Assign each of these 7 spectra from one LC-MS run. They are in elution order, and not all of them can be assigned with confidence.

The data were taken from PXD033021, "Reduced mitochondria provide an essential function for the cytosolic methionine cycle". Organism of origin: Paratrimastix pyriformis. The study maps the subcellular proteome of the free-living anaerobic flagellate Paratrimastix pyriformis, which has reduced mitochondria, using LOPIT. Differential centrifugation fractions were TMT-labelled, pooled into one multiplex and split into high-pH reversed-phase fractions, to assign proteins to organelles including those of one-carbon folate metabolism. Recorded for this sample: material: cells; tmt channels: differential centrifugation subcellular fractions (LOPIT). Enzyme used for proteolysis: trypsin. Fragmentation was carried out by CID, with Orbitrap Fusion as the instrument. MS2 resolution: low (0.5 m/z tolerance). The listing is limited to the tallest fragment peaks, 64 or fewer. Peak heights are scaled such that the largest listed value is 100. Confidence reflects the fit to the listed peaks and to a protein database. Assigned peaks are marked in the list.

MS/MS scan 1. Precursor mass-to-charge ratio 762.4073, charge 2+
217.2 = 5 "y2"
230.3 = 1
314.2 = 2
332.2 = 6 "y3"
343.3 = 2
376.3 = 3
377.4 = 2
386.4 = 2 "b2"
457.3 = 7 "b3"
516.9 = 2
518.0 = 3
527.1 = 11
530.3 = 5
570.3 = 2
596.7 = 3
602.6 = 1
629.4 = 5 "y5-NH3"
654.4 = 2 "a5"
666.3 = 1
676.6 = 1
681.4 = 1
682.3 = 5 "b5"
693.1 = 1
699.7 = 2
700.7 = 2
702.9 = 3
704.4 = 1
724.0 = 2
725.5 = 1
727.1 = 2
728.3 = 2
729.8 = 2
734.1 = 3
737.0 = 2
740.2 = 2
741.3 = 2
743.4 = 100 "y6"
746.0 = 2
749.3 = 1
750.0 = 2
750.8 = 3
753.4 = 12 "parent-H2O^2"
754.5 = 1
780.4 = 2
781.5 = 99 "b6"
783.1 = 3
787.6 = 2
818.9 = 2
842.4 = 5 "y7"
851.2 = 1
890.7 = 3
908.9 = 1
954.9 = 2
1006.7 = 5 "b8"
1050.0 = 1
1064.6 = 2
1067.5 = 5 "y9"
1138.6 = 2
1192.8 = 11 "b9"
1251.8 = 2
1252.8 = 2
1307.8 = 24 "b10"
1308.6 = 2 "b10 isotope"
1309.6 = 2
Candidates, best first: {"[TMT6plex]-GVAPQVPQWDPT": "99%"}
Mods: a TMT 6/10/11-plex tag on the N-terminus
Intensity explained: 74%
Bonds covered: 7 of 11
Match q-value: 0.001
Protein: Pyruvate:ferredoxin oxidoreductase (PAPYR_12211, A0ABQ8U3W5)

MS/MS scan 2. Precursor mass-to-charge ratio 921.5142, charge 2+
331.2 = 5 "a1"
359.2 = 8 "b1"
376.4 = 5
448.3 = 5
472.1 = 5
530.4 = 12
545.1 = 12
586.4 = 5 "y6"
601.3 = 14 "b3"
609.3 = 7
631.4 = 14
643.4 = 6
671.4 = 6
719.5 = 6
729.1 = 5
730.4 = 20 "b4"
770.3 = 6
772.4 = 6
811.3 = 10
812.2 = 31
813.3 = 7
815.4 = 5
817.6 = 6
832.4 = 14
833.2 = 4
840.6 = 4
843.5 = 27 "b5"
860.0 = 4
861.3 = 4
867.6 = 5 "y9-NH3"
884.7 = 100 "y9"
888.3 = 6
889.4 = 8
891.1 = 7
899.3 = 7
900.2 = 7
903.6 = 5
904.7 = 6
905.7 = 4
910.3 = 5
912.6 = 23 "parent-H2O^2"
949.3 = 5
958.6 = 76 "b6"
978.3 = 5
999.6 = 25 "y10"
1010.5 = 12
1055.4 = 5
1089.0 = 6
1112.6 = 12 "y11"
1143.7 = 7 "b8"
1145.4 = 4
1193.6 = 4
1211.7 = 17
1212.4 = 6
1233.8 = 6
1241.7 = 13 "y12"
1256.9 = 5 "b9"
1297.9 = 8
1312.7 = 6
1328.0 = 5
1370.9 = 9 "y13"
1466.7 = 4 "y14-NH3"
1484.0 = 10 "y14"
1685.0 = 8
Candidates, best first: {"[TMT6plex]-ELEELN[Deamidated]GQLAGIVAR": "99%"}
Mods: a TMT 6/10/11-plex tag on the N-terminus and deamidation on N6
Intensity explained: 52%
Bonds covered: 8 of 14
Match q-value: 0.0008
Protein: Cilia- and flagella-associated protein 44 (PAPYR_294, A0ABQ8UVC0)

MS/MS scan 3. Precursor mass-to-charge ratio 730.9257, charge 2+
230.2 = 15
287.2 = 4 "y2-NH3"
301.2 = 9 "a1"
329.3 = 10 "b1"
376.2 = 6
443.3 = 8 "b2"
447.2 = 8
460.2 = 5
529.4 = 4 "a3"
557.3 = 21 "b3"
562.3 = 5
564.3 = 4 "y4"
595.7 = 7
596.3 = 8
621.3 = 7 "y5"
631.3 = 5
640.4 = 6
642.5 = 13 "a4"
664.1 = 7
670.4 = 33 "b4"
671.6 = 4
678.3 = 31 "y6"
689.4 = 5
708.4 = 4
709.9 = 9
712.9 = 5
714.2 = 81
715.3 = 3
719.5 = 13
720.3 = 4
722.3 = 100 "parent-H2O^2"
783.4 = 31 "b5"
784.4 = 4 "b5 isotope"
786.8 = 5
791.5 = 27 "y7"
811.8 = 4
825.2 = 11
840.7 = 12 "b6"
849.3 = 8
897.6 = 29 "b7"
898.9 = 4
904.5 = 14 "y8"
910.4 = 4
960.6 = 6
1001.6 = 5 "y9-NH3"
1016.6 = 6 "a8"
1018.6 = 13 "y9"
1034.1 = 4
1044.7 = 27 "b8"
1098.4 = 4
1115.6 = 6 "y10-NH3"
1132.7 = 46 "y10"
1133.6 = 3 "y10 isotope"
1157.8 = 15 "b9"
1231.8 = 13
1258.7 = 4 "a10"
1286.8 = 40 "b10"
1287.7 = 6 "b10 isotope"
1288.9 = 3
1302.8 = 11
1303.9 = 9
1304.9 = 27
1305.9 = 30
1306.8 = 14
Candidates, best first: {"[TMT6plex]-VNNLLGGFIQ[Deamidated]R": "99%"}
Mods: a TMT 6/10/11-plex tag on the N-terminus and deamidation on Q10
Intensity explained: 60%
Bonds covered: 10 of 10
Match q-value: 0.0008
Protein: DNA helicase (PAPYR_5678, A0ABQ8ULA4)

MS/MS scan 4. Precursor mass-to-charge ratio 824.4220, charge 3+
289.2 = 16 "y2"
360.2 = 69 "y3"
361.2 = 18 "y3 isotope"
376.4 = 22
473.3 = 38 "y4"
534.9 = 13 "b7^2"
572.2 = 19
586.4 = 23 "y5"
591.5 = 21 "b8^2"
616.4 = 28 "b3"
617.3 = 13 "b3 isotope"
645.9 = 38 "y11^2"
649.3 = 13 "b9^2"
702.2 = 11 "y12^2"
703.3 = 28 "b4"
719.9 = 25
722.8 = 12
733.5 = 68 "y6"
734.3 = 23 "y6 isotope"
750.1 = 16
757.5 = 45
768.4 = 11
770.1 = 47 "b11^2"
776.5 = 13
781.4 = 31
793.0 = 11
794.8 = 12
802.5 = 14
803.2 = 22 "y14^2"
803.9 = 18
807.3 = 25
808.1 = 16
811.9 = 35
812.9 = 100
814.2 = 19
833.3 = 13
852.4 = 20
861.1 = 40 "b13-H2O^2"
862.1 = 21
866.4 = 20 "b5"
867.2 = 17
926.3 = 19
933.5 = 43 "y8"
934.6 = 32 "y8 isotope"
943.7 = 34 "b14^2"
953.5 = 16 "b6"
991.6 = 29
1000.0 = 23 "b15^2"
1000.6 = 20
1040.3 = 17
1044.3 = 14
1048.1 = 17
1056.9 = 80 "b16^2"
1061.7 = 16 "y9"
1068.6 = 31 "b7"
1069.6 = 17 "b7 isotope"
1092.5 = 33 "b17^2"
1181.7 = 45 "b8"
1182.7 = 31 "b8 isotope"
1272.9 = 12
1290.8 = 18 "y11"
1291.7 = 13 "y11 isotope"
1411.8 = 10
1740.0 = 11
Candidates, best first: {"[TMT6plex]-C[Carbamidomethyl]ILSYSDLN[Deamidated]NQTVM[Oxidation]IIANR": "65%", "[TMT6plex]-C[Carbamidomethyl]ILSYSDLNN[Deamidated]QTVM[Oxidation]IIANR": "30%"}
These differ only in where the modification sits.
Protein: Cobalamin synthesis protein P47K (PAPYR_6463, A0ABQ8UME8)

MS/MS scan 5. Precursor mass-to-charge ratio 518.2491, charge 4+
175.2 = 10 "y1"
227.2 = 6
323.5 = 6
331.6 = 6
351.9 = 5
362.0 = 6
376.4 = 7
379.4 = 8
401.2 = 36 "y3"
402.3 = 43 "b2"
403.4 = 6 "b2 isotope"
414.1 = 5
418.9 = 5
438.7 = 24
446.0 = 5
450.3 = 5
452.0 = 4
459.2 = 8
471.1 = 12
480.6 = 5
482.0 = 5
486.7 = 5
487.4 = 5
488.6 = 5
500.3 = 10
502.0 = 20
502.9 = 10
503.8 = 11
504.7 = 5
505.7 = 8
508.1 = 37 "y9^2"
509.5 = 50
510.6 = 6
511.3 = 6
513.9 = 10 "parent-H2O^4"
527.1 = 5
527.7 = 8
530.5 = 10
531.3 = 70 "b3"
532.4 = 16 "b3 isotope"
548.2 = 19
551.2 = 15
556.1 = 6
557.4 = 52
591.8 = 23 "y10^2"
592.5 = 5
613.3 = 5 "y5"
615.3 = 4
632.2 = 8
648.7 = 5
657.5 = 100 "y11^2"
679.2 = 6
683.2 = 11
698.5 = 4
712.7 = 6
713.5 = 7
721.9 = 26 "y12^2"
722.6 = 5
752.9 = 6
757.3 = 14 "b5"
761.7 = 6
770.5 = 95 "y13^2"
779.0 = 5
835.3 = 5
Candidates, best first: {"[TMT6plex]-TAEPEMELAMSVLPER plus a calcium ion in place of two protons (+37.947 Da), site not determined": "90%"}
Protein: Aminoacyl-histidine dipeptidase (PAPYR_4967, A0ABQ8UIW2)

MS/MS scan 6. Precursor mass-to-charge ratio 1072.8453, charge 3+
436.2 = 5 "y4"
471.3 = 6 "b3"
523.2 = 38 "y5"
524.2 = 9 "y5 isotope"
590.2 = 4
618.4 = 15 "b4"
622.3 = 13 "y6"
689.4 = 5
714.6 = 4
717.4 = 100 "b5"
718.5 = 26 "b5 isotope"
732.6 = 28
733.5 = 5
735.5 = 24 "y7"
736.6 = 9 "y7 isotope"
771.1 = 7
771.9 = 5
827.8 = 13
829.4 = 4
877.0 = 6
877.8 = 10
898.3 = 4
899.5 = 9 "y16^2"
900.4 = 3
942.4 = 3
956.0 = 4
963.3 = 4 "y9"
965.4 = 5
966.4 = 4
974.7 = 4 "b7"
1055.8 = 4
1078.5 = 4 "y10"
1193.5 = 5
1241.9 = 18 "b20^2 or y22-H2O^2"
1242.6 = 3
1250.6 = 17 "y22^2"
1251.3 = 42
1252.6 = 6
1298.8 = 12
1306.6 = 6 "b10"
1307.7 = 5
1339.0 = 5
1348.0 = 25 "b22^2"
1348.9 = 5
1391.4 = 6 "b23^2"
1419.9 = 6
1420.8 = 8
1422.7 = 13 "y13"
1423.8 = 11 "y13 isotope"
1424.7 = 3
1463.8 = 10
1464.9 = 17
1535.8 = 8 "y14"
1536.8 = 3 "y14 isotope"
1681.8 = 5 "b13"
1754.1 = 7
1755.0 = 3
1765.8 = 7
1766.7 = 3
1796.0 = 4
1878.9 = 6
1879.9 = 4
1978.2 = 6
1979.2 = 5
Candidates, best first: {"[TMT6plex]-IGAFVPC[Carbamidomethyl]DGC[Carbamidomethyl]LN[Deamidated]FIDDNDEVLVSGFGR": "80%", "[TMT6plex]-IGAFVPC[Carbamidomethyl]DGC[Carbamidomethyl]LNFIDDN[Deamidated]DEVLVSGFGR": "10%"}
These differ only in where the modification sits.
Protein: 40S ribosomal protein S23 (PAPYR_5331, A0ABQ8UK59)

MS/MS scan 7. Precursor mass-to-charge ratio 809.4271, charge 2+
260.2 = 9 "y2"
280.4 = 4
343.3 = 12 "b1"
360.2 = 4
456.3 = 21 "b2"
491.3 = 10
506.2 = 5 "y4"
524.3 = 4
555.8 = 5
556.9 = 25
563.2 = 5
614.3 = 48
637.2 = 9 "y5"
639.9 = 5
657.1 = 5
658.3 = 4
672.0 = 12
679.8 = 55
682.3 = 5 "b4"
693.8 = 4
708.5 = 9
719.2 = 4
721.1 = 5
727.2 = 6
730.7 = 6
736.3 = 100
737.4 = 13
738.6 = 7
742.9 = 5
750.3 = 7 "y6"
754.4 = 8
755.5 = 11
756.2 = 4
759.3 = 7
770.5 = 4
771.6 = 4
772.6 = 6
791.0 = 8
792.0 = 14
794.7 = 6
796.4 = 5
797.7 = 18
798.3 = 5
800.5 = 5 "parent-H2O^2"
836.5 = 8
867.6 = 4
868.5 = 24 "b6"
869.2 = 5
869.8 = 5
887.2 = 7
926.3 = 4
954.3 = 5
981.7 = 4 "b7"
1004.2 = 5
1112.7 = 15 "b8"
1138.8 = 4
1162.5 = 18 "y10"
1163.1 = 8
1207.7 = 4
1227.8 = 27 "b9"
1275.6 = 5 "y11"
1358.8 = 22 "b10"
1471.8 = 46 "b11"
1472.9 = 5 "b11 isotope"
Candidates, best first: {"[TMT6plex]-ILPEGELMDMLQ": "99%"}
Mods: a TMT 6/10/11-plex tag on the N-terminus
Intensity explained: 32%
Bonds covered: 9 of 11
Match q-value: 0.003
Protein: Stalled ribosome sensor GCN1-like HEAT repeats region domain-containing protein (PAPYR_2126, A0ABQ8UUW6)